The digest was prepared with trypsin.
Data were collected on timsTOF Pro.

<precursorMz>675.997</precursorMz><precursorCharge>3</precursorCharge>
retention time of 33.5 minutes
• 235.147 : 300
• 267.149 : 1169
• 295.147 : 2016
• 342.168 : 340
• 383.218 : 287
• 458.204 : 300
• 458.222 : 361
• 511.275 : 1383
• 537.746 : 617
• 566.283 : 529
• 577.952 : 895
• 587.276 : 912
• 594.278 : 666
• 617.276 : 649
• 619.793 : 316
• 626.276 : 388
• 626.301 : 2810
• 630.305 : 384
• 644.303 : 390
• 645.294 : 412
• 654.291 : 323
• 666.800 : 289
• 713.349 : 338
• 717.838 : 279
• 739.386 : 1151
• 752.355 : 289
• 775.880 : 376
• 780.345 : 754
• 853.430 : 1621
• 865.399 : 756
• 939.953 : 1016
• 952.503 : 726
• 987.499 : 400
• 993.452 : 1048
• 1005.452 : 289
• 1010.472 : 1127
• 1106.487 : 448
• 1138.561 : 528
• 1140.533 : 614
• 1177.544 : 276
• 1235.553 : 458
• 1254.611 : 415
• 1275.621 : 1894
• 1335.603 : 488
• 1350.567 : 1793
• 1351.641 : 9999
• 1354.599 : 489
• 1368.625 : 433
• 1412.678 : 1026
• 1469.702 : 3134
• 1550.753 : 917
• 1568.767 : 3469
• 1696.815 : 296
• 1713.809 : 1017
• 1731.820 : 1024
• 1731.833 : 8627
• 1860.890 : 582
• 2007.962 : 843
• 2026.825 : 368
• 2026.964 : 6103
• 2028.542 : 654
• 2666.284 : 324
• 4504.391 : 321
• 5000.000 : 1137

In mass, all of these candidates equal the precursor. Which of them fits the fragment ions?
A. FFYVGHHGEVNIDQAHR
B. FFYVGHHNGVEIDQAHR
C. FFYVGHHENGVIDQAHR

A. Tally of matched b and y ions: 18 for A, 14 for B and 14 for C.

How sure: very strong
Assigned peaks: {"y3": 383.218, "y4": 511.275, "y5": 626.301, "y6": 739.386, "y7": 853.430, "y8": 952.503, "y10": 1138.561, "y11": 1275.621, "y12": 1412.678, "y13": 1469.702, "y14": 1568.767, "y15": 1731.833, "y15+++": 577.952, "y16++": 939.953, "b2": 295.147, "b3": 458.204, "b9++": 537.746, "b10++": 587.276, "b11++": 644.303, "y14-H2O": 1550.753, "y14-H2O++": 775.880, "y15-H2O": 1713.809, "y16-H2O": 1860.890, "a2": 267.149}